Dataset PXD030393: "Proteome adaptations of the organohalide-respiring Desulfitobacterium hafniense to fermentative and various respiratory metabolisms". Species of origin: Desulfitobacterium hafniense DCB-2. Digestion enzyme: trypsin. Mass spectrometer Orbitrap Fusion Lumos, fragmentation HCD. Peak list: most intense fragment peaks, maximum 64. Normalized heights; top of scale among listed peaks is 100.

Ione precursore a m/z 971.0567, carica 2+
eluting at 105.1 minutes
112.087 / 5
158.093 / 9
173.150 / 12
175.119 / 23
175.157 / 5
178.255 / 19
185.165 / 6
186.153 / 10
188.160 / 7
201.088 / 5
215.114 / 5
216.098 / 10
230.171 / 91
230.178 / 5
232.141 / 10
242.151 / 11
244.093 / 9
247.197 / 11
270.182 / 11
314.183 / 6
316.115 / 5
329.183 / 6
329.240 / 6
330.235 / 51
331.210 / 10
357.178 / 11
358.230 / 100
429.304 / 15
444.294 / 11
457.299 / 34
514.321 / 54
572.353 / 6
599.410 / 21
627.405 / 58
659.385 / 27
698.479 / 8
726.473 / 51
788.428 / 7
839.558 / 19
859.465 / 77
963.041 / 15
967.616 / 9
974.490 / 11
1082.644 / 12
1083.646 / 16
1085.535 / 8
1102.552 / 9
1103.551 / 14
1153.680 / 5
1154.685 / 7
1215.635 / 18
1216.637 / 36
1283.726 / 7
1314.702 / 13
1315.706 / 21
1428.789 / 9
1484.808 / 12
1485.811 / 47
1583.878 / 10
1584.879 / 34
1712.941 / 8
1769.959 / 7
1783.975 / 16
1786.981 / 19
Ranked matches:
1. (+229.16)-QVGLVLQDAESQIVGR (prob. 99%)
Mods: a TMT 6/10/11-plex tag on the N-terminus | Precursor mass error: +4.9 ppm | Cleavages seen: 15 of 15 | Species: Desulfitobacterium hafniense | Observed mass: 1940.099 Da | Order taken from the database: none
Peak annotations:
112.087 / 5 (Imm-R-NH3)
158.093 / 9 (y1-NH3)
173.150 / 12 (none)
175.119 / 23 (y1)
175.157 / 5 (none)
178.255 / 19 (none)
185.165 / 6 (none)
186.153 / 10 (none)
188.160 / 7 (none)
201.088 / 5 (AE internal)
215.114 / 5 (y2-NH3)
216.098 / 10 (SQ internal)
230.171 / 91 (whole tag)
230.178 / 5 (none)
232.141 / 10 (y2)
242.151 / 11 (LQ internal)
244.093 / 9 (QD internal)
247.197 / 11 (none)
270.182 / 11 (VGL internal)
314.183 / 6 (y3-NH3)
316.115 / 5 (DAE internal)
329.183 / 6 (SQI internal)
329.240 / 6 (none)
330.235 / 51 (a1)
331.210 / 10 (y3)
357.178 / 11 (LQD internal)
358.230 / 100 (b1)
429.304 / 15 (a2)
444.294 / 11 (y4)
457.299 / 34 (b2)
514.321 / 54 (b3)
572.353 / 6 (y5)
599.410 / 21 (a4)
627.405 / 58 (b4)
659.385 / 27 (y6)
698.479 / 8 (a5)
726.473 / 51 (b5)
788.428 / 7 (y7)
839.558 / 19 (b6)
859.465 / 77 (y8)
963.041 / 15 (none)
967.616 / 9 (b7)
974.490 / 11 (y9)
1082.644 / 12 (b8)
1083.646 / 16 (b8 isotope)
1085.535 / 8 (y10-NH3)
1102.552 / 9 (y10)
1103.551 / 14 (none)
1153.680 / 5 (b9)
1154.685 / 7 (b9 isotope)
1215.635 / 18 (y11)
1216.637 / 36 (none)
1283.726 / 7 (none)
1314.702 / 13 (y12)
1315.706 / 21 (none)
1428.789 / 9 (none)
1484.808 / 12 (y14)
1485.811 / 47 (none)
1583.878 / 10 (y15)
1584.879 / 34 (none)
1712.941 / 8 (none)
1769.959 / 7 (none)
1783.975 / 16 (none)
1786.981 / 19 (none)